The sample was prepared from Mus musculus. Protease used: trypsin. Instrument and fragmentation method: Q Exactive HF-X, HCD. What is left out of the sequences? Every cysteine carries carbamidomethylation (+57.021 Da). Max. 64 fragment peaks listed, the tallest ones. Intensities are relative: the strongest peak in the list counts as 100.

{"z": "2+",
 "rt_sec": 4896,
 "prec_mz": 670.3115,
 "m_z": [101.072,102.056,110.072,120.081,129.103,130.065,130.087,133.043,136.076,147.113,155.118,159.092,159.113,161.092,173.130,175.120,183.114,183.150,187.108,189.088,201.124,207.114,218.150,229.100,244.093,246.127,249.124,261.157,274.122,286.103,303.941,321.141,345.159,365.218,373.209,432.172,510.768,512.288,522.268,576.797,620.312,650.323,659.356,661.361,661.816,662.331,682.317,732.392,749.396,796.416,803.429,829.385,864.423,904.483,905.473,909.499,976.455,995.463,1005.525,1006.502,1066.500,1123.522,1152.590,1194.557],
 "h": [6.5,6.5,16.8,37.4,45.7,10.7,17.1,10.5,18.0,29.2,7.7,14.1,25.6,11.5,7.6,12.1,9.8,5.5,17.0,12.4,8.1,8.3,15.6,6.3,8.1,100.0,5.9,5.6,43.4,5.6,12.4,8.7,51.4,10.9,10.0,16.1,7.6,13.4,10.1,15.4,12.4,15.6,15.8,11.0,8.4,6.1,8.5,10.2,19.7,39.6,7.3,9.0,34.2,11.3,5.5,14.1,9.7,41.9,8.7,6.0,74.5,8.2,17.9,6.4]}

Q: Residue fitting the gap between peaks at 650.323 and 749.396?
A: A gap of 99.073 fits valine (V), residue mass 99.068.

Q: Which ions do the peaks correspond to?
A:
y1 +R: 175.120
y4 +AFE: 522.268
y5 +Q: 650.323
y6 +V: 749.396
y7 +D: 864.423
y8 +M: 995.463
y9 +A: 1066.500
b2 +CL: 274.122
b3 +A: 345.159
a1: 133.043
a2: 246.127
imm. Q: 101.072
imm. E: 102.056
imm. F: 120.081

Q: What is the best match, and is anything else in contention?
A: CLAMDVQAFER [0.99]
Probable co-eluting peptide: TSDQIHFFFAK/2 at m/z 670.84, with y1 147.113, b2 189.088, y2 218.150, y3 365.218, b4 432.172, y4 512.288, y5 659.356, b6 682.317, y6 796.416, b7 829.385, y7 909.499, b8 976.455, b9 1123.522, y9 1152.590, b10 1194.557